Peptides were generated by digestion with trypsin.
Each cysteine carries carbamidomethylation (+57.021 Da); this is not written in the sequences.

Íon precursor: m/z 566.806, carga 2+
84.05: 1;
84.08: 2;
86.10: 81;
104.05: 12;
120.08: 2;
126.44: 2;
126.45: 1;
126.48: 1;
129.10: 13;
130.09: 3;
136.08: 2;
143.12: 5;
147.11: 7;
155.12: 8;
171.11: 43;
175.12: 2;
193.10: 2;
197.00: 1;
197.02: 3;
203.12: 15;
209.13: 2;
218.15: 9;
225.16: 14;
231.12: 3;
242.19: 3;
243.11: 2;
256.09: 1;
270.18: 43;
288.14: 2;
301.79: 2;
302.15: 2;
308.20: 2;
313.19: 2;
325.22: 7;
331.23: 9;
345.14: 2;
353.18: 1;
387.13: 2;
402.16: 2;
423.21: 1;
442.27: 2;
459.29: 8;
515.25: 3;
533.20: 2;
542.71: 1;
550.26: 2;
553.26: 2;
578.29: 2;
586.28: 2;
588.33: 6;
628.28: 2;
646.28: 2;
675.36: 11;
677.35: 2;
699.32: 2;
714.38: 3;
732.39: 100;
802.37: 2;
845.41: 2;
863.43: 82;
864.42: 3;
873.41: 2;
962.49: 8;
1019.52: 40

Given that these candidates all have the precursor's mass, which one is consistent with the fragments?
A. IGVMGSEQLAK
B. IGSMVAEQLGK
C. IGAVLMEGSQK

A.

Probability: 99%
Marked peaks: 732.39 y7, 863.43 y8, 86.10 L/I immonium, 171.11 b2, 270.18 b3, 1019.52 y10, 203.12 internal-VM-CO, 129.10 y1-H2O, 104.05 M immonium, 675.36 y6, 331.23 y3, 218.15 y2, 962.49 y9, 459.29 y4, 147.11 y1, 588.33 y5, 143.12 a2, 714.38 y7-H2O, 242.19 a3, 130.09 y1-NH3, 231.12 internal-VM, 845.41 y8-H2O, 402.16 internal-GSEQ, 442.27 y4-NH3, 345.14 internal-SEQ, 84.08 K-NH3 immonium, 802.37 b8, 313.19 internal-QLA, 288.14 internal-GVM, 423.21 y8-H2O++, 84.05 E-H2O immonium